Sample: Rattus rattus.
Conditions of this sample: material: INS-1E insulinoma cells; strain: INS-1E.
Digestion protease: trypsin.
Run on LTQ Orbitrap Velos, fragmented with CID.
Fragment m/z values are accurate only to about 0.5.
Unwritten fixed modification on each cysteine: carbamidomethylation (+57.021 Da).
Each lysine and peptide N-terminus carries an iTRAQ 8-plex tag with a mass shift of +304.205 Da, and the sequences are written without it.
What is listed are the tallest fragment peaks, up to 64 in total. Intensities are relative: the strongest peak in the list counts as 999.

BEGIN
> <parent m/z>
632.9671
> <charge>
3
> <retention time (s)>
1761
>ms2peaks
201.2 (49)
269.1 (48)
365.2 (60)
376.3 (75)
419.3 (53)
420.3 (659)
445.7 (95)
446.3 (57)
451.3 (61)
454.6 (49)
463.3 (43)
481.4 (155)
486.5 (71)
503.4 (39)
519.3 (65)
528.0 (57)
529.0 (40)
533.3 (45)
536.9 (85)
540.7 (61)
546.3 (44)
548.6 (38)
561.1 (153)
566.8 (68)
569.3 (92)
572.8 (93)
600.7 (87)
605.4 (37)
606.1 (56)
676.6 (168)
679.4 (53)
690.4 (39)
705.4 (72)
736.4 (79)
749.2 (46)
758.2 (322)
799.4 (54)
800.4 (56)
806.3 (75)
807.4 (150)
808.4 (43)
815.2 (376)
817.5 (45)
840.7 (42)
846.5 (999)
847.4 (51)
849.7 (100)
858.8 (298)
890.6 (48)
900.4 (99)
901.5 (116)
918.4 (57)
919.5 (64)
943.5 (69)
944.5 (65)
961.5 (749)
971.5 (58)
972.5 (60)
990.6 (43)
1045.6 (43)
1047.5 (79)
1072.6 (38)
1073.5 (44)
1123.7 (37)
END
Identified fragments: y2 (269.1); y3-18 (365.2); b1 (376.3); b7-18^2 (445.7); b2 (463.3); b8-18^2 (481.4); y9-18^2 (536.9); y11-18^2 (600.7); b11^2 (676.6); b4 (679.4); b5 (736.4); b12^2 (758.2); y6-18 (799.4); y6-17 (800.4); b6 (807.4); b6 M+1 (808.4); b13^2 (815.2); y6 (817.5); b14^2 (858.8); y7-18 (900.4); y7-17 (901.5); y7 (918.4); b8-18 (961.5)
Possible peptides:
1) ASTDGATATDRYNSY | near certain, 99%
Precursor mass error: -0.5 ppm
Share of listed intensity explained: 46%